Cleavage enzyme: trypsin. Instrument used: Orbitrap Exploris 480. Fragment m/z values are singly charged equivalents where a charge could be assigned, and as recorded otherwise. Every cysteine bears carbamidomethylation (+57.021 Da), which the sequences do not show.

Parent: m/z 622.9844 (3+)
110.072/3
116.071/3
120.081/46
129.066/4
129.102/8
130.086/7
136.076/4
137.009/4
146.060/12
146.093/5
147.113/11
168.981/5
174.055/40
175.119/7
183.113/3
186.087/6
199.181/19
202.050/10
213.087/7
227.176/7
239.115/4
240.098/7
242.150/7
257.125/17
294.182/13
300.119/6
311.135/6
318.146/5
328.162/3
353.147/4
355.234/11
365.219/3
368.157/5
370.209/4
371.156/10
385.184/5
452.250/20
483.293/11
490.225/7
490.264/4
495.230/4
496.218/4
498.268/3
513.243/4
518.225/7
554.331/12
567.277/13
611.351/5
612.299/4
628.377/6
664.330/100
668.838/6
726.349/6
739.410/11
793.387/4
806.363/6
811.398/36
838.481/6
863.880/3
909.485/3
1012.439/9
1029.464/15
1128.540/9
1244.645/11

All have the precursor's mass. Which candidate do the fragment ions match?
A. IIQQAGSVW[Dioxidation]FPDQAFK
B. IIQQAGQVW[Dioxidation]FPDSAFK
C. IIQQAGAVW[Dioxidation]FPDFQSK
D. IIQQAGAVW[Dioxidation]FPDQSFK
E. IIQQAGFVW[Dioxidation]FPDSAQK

(B)

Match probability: 90%
Fragment assignments: imm. F at 120.081 | int(AG) at 129.066 | y1-H2O at 129.102 | y1-NH3 at 130.086 | y1 at 147.113 | y3^2+ at 183.113 | int(GQ) at 186.087 | a2 at 199.181 | int(PD) at 213.087 | b2 at 227.176 | int(IQ) at 242.150 | int(QQ) at 257.125 | y2 at 294.182 | int(PDS) at 300.119 | int(VW[Dioxidation]) at 318.146 | int(QQA) at 328.162 | b3 at 355.234 | y3 at 365.219 | int(IQQ) at 370.209 | int(PDSA) at 371.156 | int(QQAG) at 385.184 | y4 at 452.250 | b4 at 483.293 | int(PDSAF) at 518.225 | b5 at 554.331 | y5 at 567.277 | b6 at 611.351 | y6 at 664.330 | b7 at 739.410 | y7-H2O at 793.387 | y7 at 811.398 | b8 at 838.481 | y8-NH3 at 1012.439 | y8 at 1029.464 | y9 at 1128.540